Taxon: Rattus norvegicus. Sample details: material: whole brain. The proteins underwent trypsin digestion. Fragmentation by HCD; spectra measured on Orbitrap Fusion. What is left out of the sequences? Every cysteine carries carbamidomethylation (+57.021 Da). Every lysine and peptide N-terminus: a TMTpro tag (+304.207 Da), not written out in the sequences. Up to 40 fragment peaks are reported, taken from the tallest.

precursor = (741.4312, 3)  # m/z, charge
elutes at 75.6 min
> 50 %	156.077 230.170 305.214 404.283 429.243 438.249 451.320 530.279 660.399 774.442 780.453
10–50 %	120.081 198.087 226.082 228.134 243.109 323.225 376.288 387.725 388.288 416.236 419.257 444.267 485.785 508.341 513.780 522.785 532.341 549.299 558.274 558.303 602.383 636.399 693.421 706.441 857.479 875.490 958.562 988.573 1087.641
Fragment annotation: y1 (451.320), b3 (660.399), y5 (780.453), b4 (774.442), cleaved tag (305.214), y4 (693.421), b1 (419.257), b5 (875.490), b6 (988.573), b2 (532.341), b7 (1087.641), b5-H2O (857.479), y3 (636.399), int(GGQ) (243.109)
ID: NIQNTLVQNLSGGQK
Estimated confidence: high
Elemental formula: C83[13C]14H166N24[15N]4O30
Calculated mass: 2221.2676 Da
Mass error: +1.9 ppm
Matched intensity: 42%
Protein: ATP-binding cassette, subfamily A (ABC1), member 8a (Abca8a, D3ZCF8)
Position in protein: 612-626
Observed mass: 2221.272 Da